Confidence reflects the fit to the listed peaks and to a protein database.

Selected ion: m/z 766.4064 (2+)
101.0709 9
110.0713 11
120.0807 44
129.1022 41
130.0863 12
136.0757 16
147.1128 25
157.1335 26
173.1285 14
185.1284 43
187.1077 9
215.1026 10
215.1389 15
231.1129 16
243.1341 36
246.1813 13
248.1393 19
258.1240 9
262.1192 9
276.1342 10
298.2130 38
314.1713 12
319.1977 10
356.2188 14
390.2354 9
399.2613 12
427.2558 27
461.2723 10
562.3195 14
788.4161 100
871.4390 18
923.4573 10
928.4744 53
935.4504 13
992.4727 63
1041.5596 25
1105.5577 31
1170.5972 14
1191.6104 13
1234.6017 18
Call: ALLELGM[+15.9949]PETAATAK [99%]
Elemental formula: C66H114N16O23S
Error: +1.2 ppm
Explained intensity: 73%
Cleavages seen: 11 of 14
Order not shown by the fragments: A1-L2, P8-E9, T13-A14
Identified fragments:
101.0709 9 ?
110.0713 11 ?
120.0807 44 ?
129.1022 41 y1-H2O
130.0863 12 y1-NH3
136.0757 16 ?
147.1128 25 y1
157.1335 26 a2
173.1285 14 ?
185.1284 43 b2
187.1077 9 ?
215.1026 10 ?
215.1389 15 int LE-CO
231.1129 16 ?
243.1341 36 int LE
246.1813 13 ?
248.1393 19 ?
258.1240 9 ?
262.1192 9 ?
276.1342 10 ?
298.2130 38 b3
314.1713 12 ?
319.1977 10 y3
356.2188 14 int LLE
390.2354 9 y4
399.2613 12 a4
427.2558 27 b4
461.2723 10 y5
562.3195 14 y6
788.4161 100 y8
871.4390 18 ?
923.4573 10 ?
928.4744 53 y10-CH4SO
935.4504 13 y9
992.4727 63 y10
1041.5596 25 y11-CH4SO
1105.5577 31 y11
1170.5972 14 y12-CH4SO
1191.6104 13 ?
1234.6017 18 y12

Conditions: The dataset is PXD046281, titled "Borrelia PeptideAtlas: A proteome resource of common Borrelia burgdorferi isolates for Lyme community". The sample is from Borreliella burgdorferi. Sample conditions: run type: fraction series; strain: B31-5A4; extract: total proteome, high pH reversed-phase fractionation; fraction: fraction 3.